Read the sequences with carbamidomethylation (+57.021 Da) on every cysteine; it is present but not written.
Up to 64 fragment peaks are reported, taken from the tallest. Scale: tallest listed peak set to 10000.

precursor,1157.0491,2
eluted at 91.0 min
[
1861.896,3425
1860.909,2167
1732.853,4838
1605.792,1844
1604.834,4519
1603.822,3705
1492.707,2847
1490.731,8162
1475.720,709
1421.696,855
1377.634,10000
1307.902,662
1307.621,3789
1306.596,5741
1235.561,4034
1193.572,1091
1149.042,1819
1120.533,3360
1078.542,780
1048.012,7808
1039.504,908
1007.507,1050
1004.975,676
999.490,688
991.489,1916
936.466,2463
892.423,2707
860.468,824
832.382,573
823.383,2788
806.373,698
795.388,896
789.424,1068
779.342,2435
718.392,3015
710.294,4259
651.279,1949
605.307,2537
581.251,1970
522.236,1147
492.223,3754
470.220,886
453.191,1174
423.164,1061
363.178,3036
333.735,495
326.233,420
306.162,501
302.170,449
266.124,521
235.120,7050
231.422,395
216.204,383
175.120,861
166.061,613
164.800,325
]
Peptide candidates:
1) SMPHQEILAADEVLQESEMR, confident, 99%
Modifications: none | Chemical formula: C96H157N27O35S2 | Calculated monoisotopic mass: 2312.0777 Da | Error: +2.6 ppm | From protein: Zinc finger protein 148 (ZNF148, Q9UQR1) | Location: 51-70 | Taxon: Homo sapiens | Order not shown by the fragments: S1-M2, S17-E18
Identified fragments: 175.120 -> y(1) | 235.120 -> int(PH) | 266.124 -> int(HQ) | 306.162 -> y(2) | 363.178 -> int(PHQ) | 453.191 -> b(4) | 492.223 -> int(PHQE) | 522.236 -> y(4) | 581.251 -> b(5) | 605.307 -> int(PHQEI) | 651.279 -> y(5) | 710.294 -> b(6) | 718.392 -> int(PHQEIL) | 779.342 -> y(6) | 795.388 -> a(7) | 823.383 -> b(7) | 892.423 -> y(7) | 936.466 -> b(8) | 991.489 -> y(8) | 999.490 -> y(17)++ | 1007.507 -> b(9) | 1039.504 -> y(18)-NH3++ | 1048.012 -> y(18)++ | 1078.542 -> b(10) | 1120.533 -> y(9) | 1193.572 -> b(11) | 1235.561 -> y(10) | 1306.596 -> y(11) | 1377.634 -> y(12) | 1421.696 -> b(13) | 1490.731 -> y(13) | 1603.822 -> y(14) | 1604.834 -> y(14) 13C | 1732.853 -> y(15) | 1860.909 -> y(16) | 1861.896 -> b(17)-NH3

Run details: The origin of the sample is Homo sapiens. Sample details: treatment: SP1 motif DNA; method: label-free; reduction/alkylation: TCEP and MMTS. Cleaved with trypsin. Fragment ions were generated by HCD.